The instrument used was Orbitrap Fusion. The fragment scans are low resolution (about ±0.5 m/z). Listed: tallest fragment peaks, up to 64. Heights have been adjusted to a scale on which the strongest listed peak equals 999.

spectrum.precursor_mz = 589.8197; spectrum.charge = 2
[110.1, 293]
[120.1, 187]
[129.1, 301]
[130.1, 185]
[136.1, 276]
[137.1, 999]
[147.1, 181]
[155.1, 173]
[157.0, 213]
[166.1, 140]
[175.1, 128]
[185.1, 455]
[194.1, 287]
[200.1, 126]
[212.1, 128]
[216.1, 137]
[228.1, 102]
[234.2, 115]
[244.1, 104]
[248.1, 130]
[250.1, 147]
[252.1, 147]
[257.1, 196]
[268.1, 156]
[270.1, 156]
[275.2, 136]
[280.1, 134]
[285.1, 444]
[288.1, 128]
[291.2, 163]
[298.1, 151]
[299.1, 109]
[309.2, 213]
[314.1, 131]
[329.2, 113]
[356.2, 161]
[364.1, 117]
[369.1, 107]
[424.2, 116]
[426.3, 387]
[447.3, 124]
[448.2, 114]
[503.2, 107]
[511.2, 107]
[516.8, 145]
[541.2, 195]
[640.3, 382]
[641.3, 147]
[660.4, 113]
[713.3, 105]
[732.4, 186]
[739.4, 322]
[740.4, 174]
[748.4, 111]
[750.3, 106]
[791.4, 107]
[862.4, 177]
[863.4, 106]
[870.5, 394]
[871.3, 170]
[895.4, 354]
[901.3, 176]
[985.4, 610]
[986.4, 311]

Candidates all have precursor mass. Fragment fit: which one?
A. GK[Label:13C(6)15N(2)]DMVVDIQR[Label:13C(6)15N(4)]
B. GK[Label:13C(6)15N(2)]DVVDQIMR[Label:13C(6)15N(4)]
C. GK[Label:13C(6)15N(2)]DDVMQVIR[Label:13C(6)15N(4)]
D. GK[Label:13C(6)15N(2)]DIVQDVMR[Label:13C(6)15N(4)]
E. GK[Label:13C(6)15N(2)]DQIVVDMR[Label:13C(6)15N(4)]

The peptide is GK[Label:13C(6)15N(2)]DMVVDIQR[Label:13C(6)15N(4)] (A).

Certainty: 0.99
Ions assigned: a2+ (166.1) | y1+ (185.1) | b2+ (194.1) | b3-H2O+ (291.2) | b3+ (309.2) | y3+ (426.3) | y4+ (541.2) | y5+ (640.3) | y5+ isotope (641.3) | y6+ (739.4) | y6+ isotope (740.4) | y7+ (870.5) | y7+ isotope (871.3) | y8+ (985.4) | y8+ isotope (986.4)